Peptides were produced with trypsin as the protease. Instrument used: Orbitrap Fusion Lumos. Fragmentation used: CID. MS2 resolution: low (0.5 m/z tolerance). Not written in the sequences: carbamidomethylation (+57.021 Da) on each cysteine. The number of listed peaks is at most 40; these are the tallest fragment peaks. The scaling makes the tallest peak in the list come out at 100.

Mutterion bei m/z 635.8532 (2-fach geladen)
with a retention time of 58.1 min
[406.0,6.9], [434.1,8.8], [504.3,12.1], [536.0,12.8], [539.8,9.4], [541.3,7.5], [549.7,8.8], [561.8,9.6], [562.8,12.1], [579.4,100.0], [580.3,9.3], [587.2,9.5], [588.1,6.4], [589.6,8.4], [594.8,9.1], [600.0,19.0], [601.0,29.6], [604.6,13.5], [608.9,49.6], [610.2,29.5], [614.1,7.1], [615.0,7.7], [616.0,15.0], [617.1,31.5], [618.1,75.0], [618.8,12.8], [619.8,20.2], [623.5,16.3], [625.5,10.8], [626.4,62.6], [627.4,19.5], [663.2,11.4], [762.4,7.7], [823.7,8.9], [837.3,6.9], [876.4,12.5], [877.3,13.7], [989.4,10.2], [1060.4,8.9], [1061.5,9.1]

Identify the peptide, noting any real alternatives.
LPAINVNDSVTK
P(correct): 0.99

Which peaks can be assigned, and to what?
m/z 434.1: y4
m/z 579.4: y11++
m/z 626.4: p-H2O++
m/z 663.2: y6
m/z 762.4: y7
m/z 837.3: b8
m/z 876.4: y8
m/z 989.4: y9
m/z 1060.4: y10

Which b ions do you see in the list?
b8.

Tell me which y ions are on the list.
y4, y6, y7, y8, y9, y10 and y11.

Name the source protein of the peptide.
Adenosylhomocysteinase (PIBRA_LOCUS2886, A0A9P0T149, Pieris brassicae), residues 174 to 185; it is shared, with other genes numbering 2.